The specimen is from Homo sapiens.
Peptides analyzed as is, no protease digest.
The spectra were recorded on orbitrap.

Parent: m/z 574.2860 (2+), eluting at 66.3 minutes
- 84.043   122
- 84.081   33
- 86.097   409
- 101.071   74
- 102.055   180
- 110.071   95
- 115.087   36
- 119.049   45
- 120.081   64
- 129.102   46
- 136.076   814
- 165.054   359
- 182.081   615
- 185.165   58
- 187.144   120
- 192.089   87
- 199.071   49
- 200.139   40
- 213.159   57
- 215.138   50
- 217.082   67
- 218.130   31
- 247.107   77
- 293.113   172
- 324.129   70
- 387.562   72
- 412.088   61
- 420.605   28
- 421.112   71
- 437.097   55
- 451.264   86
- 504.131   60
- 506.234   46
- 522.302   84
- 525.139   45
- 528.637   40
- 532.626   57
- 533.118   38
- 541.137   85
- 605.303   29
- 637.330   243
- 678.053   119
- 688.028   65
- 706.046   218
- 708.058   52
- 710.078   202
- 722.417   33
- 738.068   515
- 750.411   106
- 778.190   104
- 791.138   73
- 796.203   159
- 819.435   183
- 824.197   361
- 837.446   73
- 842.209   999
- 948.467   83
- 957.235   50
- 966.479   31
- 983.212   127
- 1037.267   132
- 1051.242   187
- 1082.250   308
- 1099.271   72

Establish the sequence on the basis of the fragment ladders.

Charge 2+ and m/z 574.2860 put the neutral mass of the precursor at 1146.557 Da.

b ladder, read from the N-terminal end, beginning with a proton (1.007):
b2 215.138: +214.131 = a mass that would fit L/I + T
b4 451.264: +236.126 = a mass that would fit H + V
b5 522.302: +71.038 = A
b6 637.330: +115.028 = D
b7 750.411: +113.081 = L/I
b8 837.446: +87.035 = S
b9 966.479: +129.033 = E
Spacing between the final b ion and MH+ minus water: 163.08 = Y

These singly charged ions give only part of the sequence: [gap 214.131][gap 236.126]ADLSEY. Leu and Ile weigh the same, so both are written L.

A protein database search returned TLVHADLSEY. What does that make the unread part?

214.131 = TL (calculated 214.132)
236.126 = VH (calculated 236.127)
Calculated mass 1146.556 Da; observed 1146.557 Da.

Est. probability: 0.99
Peaks accounted for: 136.08 immonium Y; 182.08 y1; 86.10 immonium L/I; 637.33 b6; 819.44 b8-18; 102.06 immonium E; 293.11 y2-18; 84.04 immonium E-18; 187.14 a2; 750.41 b7; 110.07 immonium H; 451.26 b4; 522.30 b5; 948.47 b9-18; 837.45 b8; 324.13 HAD internal; 215.14 b2; 722.42 a7; 966.48 b9